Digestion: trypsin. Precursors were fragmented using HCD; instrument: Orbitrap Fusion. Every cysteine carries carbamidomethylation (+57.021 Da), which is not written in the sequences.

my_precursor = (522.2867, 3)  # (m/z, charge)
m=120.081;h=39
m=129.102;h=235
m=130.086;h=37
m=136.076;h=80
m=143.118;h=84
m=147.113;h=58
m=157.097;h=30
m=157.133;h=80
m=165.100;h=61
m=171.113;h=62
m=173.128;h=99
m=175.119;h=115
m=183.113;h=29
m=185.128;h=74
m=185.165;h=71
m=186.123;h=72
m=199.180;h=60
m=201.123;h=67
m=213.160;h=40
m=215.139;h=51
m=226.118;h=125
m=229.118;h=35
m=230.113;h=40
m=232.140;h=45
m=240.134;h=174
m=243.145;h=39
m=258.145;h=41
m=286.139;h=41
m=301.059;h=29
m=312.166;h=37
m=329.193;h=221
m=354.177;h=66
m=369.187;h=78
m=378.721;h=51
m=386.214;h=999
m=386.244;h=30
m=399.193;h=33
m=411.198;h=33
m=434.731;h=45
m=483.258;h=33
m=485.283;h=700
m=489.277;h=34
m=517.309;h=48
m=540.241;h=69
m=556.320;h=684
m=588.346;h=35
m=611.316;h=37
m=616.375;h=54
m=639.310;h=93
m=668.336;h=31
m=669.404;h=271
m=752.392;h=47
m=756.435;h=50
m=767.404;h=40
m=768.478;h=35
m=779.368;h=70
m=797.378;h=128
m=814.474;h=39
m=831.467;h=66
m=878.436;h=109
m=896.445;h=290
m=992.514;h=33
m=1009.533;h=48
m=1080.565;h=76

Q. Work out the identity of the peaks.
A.
175.119,y1 +R
232.140,y2 +G
329.193,y3 +P
165.100,y3²⁺
386.214,y4 +G
485.283,y5 +V
243.145,y5²⁺
556.320,y6 +A
669.404,y7 +L
768.478,y8 +V
258.145,b2 +EK
483.258,b4 +PQ
611.316,b5 +Q
668.336,b6 +G
797.378,b7 +E
399.193,b7²⁺
896.445,b8 +V
1009.533,b9 +L
1080.565,b10 +A
312.166,y3-NH3
369.187,y4-NH3
240.134,b2-H2O
779.368,b7-H2O
878.436,b8-H2O
992.514,b9-NH3
129.102,VG-CO internal
143.118,AV-CO internal
157.097,VG internal
157.133,LA-CO internal
171.113,AV internal
185.128,LA internal
185.165,VL-CO internal
201.123,EV-CO internal
213.160,VL internal
226.118,PQ internal
229.118,EV internal
286.139,GEV internal
354.177,PQQ internal
411.198,PQQG internal
540.241,PQQGE internal
639.310,PQQGEV internal

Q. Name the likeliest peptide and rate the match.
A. {"EKPQQGEVLAVGPGR": "99%"}

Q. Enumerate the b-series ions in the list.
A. b2, b4, b5, b6, b7, b8, b9 and b10.